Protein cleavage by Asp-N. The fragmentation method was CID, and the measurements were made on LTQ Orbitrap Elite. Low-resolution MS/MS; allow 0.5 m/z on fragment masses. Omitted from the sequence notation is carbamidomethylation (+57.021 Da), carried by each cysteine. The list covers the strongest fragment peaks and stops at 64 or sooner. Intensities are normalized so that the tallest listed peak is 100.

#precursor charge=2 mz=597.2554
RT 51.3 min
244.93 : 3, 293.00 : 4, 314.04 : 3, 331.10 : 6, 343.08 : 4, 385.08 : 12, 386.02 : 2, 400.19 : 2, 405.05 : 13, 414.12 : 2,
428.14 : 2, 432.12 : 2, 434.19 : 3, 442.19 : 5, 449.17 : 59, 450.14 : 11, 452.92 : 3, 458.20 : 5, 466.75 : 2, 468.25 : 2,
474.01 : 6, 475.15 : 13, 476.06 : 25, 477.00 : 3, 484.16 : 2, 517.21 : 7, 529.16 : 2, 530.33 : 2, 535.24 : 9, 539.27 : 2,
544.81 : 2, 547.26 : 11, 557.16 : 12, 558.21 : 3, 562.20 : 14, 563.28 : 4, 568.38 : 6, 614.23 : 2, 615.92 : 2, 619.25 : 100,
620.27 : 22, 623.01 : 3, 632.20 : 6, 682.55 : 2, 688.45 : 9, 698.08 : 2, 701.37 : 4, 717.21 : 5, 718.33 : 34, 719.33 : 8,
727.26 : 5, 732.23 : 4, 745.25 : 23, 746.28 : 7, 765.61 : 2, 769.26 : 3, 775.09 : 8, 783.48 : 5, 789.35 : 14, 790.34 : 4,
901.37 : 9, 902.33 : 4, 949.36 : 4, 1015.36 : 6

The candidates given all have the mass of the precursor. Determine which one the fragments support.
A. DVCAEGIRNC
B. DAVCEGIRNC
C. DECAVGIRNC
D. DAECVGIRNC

The answer is C, DECAVGIRNC. Matches (b and y ions) = 9 for A, 9 for B, 16 for C and 11 for D.

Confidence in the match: firm, 99%
Fragment annotation:
244.93  b2
293.00  y2
405.05  b3
432.12  y3-NH3
449.17  y3
450.14  y3 13C
475.15  y8^2
476.06  b4
477.00  b4 13C
547.26  a5
557.16  b5-H2O
558.21  b5-H2O 13C
562.20  y4
563.28  y4 13C
614.23  b6-H2O
619.25  y5
620.27  y5 13C
632.20  b6
701.37  y6-NH3
718.33  y6
719.33  y6 13C
727.26  b7-H2O
745.25  b7
746.28  b7 13C
789.35  y7
790.34  y7 13C
901.37  b8
902.33  b8 13C
949.36  y8
1015.36  b9